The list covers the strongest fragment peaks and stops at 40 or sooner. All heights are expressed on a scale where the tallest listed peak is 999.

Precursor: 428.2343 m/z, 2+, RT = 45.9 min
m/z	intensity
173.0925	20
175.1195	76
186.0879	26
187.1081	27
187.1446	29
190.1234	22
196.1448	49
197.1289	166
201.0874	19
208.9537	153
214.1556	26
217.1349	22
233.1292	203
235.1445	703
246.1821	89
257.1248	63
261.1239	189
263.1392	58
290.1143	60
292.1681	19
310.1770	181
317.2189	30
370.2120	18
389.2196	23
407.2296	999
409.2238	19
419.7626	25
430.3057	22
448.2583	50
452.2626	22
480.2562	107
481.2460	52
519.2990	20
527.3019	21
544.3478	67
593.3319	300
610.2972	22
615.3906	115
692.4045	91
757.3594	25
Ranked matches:
  YVSVPYK - 80%
Fragment matches:
m/z 310.1770: y2
m/z 407.2296: y3
m/z 593.3319: y5
m/z 692.4045: y6
m/z 263.1392: b2
m/z 292.1681: y2-H2O
m/z 389.2196: y3-H2O
m/z 235.1445: a2
m/z 187.1081: VS internal
m/z 197.1289: VP internal
m/z 233.1292: PY-CO internal
m/z 261.1239: PY internal

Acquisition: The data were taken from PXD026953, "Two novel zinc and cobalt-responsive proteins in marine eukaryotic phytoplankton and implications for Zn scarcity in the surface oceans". Conditions of this sample: organism: Thalassiosira pseudonana; strain: CCMP1335; material: whole cells; treatment: cobalt added (no zinc); time: log phase; medium: EDTA-buffered trace metal seawater medium. Digestion protease: trypsin. Instrument of acquisition: Q Exactive.